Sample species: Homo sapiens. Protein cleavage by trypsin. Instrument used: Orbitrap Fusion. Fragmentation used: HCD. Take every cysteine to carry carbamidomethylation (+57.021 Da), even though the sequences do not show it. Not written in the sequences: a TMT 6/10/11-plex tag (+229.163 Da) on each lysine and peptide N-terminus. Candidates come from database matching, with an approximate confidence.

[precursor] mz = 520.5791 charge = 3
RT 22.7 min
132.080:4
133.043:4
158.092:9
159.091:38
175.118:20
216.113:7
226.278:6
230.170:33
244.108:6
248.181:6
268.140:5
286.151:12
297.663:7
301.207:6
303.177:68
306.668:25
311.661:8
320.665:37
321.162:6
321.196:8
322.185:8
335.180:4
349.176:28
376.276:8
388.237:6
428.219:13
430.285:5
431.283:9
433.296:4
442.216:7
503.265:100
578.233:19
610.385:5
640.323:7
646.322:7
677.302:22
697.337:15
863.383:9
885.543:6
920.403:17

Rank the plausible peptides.
1. ASDHGWVCDQR: 0.99

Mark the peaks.
175.118 -> y1 | 303.177 -> y2 | 578.233 -> y4 | 677.302 -> y5 | 863.383 -> y6 | 920.403 -> y7 | 301.207 -> b1 | 388.237 -> b2 | 503.265 -> b3 | 640.323 -> b4 | 320.665 -> b4++ | 349.176 -> b5++ | 442.216 -> b6++ | 158.092 -> y1-NH3 | 286.151 -> y2-NH3 | 311.661 -> b4-H2O++ | 216.113 -> int GW-CO | 244.108 -> int GW | 133.043 -> imm C(cam) | 159.091 -> imm W | 230.170 -> intact tag

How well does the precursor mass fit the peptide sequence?
m/z (calc) = 520.5789; error = +0.3 ppm.